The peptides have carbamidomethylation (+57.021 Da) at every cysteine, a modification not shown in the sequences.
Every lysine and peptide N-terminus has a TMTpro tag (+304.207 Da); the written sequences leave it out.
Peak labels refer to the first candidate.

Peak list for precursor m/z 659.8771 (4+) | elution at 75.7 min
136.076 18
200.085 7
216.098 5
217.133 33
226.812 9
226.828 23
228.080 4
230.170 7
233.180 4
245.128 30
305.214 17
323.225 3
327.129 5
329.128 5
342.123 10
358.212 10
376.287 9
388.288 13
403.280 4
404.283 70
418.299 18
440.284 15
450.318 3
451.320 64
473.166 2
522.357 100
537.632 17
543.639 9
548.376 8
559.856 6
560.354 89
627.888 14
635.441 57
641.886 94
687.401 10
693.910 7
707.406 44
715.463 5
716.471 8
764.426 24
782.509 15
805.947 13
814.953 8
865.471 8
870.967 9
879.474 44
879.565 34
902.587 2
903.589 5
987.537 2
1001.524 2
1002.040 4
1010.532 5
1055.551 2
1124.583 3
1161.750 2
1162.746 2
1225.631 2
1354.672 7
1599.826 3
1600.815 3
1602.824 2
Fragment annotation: 451.320 (y1), 522.357 (y2), 635.441 (y3), 782.509 (y4), 879.565 (y5), 440.284 (y5^2+), 404.283 (b1), 687.401 (b4), 560.354 (b5^2+), 641.886 (b6^2+), 707.406 (b7^2+), 764.426 (b8^2+), 814.953 (b9^2+), 879.474 (b10^2+), 1001.524 (b12^2+), 805.947 (b9-H2O^2+), 870.967 (b10-NH3^2+), 376.287 (a1), 216.098 (int(NT)), 217.133 (int(PF-CO)), 245.128 (int(PF)), 358.212 (int(PFL)), 1010.532 (int(PADKYM)), 136.076 (Y immonium), 305.214 (intact tag)
Proposed sequence: VPADKYMNTEPFLAK (99%)
Calculated mass: 2635.4865 Da
Precursor error: -2.7 ppm
Intensity explained: 77%
Species: Bdellovibrio bacteriovorus
Order taken from the database: P2-D4

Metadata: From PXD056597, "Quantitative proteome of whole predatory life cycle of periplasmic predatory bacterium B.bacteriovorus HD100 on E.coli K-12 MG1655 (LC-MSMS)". Source organism: Bdellovibrio bacteriovorus HD100. For digestion, trypsin was used. These spectra were measured on Orbitrap Fusion Lumos.